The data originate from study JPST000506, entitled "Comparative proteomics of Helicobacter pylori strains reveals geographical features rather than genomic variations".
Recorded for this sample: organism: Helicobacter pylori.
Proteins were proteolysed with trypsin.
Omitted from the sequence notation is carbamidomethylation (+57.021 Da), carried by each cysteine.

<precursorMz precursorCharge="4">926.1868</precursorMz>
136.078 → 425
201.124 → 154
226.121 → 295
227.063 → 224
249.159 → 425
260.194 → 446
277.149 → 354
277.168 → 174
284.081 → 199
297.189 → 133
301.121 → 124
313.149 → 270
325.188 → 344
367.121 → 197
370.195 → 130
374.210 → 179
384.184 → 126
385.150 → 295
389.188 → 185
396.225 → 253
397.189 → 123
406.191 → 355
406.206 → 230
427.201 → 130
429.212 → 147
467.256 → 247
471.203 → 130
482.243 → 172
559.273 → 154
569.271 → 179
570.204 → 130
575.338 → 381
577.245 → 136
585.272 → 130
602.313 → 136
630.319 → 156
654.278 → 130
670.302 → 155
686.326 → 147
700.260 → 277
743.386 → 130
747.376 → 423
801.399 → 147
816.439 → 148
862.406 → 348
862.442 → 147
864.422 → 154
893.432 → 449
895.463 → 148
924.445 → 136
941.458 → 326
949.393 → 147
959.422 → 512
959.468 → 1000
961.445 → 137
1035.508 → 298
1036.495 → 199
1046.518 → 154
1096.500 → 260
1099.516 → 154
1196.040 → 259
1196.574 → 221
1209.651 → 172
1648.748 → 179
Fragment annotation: {"260.194": "y2 +LK", "575.338": "y5 +ISD", "747.376": "y7 +GD", "862.406": "y8 +N[Deamidated]", "959.468": "y9 +P", "1096.500": "y10 +H", "1648.748": "y14", "1196.040": "y22^2", "1099.516": "y30^3", "277.149": "b2 +YL", "406.191": "b3 +E", "569.271": "b4 +Y", "893.432": "b7 +PQV", "1035.508": "b9 +AA", "941.458": "y9-H2O", "249.159": "a2", "467.256": "internal PQVAA", "630.319": "internal PQVAAY", "136.078": "imm(Y)"}
Rank 1: YLEYPQVAAYLGQDGTNAVEFYLHPN[Deamidated]GDISDLK
Est. probability: 90%
Modifications: deamidation on N26
Molecular formula: C169H245N39O55
Precursor error: -10.6 ppm
Residues the ladder does not order: Y1-L2, P5-V7, Y10-L11, G12-V19, E20-L23, G27-D28, I29-D31, L32-K33